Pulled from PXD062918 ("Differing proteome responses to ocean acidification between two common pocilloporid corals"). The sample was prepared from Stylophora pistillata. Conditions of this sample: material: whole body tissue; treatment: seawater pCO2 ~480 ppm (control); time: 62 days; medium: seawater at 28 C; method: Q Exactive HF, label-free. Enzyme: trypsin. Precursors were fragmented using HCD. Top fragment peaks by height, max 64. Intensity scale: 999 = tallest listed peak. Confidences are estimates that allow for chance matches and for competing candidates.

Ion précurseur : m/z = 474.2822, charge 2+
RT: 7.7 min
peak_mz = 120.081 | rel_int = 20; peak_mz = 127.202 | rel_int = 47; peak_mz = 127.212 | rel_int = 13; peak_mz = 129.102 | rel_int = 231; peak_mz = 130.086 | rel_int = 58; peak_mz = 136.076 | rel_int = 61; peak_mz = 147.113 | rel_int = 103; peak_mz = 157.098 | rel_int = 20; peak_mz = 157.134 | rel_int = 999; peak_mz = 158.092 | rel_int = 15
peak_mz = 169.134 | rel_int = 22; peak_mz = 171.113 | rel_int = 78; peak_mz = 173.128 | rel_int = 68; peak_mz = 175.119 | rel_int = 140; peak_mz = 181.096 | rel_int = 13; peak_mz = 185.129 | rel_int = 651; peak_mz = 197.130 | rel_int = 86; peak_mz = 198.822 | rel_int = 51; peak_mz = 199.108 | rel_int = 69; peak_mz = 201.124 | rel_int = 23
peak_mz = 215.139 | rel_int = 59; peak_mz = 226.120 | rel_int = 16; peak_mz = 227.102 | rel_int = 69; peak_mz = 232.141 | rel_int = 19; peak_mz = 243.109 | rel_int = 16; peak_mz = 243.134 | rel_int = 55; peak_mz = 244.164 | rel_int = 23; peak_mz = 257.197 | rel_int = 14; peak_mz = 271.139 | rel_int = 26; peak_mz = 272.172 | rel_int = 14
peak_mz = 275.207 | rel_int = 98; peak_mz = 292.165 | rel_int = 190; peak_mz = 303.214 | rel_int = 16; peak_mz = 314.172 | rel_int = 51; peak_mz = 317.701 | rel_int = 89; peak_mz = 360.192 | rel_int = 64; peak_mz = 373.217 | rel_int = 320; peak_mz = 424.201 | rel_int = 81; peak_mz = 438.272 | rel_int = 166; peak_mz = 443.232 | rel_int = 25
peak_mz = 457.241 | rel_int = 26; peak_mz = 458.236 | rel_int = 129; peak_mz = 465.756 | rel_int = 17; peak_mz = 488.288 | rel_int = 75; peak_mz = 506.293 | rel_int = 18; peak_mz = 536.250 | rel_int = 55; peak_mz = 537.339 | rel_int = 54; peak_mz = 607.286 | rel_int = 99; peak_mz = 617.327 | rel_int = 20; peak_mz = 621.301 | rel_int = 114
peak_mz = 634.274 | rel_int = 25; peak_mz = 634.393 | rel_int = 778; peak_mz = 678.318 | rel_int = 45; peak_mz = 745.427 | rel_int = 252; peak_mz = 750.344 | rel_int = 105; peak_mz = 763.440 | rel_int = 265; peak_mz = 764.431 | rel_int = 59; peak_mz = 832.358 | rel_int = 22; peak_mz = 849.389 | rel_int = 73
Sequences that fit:
* ALEPVYKK: 99%
Modified residues: none
Elemental formula: C45H74N10O12
Share of listed intensity explained: 76%
Bond coverage: 6 of 7
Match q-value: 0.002
Neutral mass: 946.550 Da
Fragment ions:
mz,ion
157.13,a_2
634.39,y_5
185.13,b_2
373.22,y_6-H2O 2+
763.44,y_6
745.43,y_6-H2O
129.10,y_1-H2O
292.17,int(YK)
438.27,y_3
147.11,y_1
275.21,y_2
317.70,y_5 2+
197.13,int(PV)
488.29,int(PVYK)
227.10,int(EP)
199.11,int(EP-CO)
360.19,int(PVY)
136.08,Y immonium
215.14,int(LE-CO)
130.09,y_1-NH3
243.13,int(LE)
537.34,y_4
314.17,b_3
169.13,int(PV-CO)
257.20,y_2-H2O